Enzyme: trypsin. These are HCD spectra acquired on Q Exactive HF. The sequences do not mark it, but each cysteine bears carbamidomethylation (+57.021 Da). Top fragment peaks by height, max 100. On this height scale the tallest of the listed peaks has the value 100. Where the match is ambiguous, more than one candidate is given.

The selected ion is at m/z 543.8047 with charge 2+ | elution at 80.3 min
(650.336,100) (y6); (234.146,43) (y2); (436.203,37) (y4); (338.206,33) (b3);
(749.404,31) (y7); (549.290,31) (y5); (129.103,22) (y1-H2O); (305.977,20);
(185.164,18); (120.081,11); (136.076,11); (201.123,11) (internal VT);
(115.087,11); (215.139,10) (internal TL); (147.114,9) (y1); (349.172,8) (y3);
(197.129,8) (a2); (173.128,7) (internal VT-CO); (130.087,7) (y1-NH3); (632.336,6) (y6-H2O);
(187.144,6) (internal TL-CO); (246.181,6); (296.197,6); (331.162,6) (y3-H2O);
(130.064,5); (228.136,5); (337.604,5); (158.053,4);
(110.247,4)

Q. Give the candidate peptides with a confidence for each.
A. [Gln->pyro-Glu]-QIIVTLSDSK (0.99)

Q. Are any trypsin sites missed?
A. No.

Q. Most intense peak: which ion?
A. m/z 650.336 = y6; the last 6 residues (TLSDSK), charge 1+.

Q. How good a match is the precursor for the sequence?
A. m/z calculated: 543.8057. Resulting error: -1.8 ppm.